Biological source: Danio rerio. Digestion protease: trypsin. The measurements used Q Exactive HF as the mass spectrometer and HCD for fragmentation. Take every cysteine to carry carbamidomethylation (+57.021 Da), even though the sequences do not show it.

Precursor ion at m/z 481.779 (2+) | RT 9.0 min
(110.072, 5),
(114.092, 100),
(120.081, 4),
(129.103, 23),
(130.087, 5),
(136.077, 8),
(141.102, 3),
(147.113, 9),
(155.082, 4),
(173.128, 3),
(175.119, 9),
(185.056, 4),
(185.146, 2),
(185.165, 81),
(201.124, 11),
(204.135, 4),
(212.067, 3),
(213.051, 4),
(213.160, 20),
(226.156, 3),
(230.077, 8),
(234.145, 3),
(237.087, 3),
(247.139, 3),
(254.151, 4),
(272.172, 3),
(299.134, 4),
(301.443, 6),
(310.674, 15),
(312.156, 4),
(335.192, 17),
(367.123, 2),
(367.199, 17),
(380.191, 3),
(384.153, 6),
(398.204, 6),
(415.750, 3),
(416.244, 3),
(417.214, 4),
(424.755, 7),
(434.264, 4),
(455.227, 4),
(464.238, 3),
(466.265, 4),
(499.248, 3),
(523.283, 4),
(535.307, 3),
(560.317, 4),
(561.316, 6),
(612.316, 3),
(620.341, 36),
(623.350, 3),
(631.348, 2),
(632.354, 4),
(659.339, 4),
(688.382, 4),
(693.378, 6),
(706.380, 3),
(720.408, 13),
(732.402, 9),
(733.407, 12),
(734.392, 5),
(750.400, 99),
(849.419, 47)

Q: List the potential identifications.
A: IVGGTTVTSK, probability 0.99

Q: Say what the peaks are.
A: y1-H2O at 129.103 | y1-NH3 at 130.087 | y1 at 147.113 | a2 at 185.165 | b2 at 213.160 | y2 at 234.145 | y3 at 335.192 | y4 at 434.264 | y5 at 535.307 | y7 at 693.378 | y8 at 750.400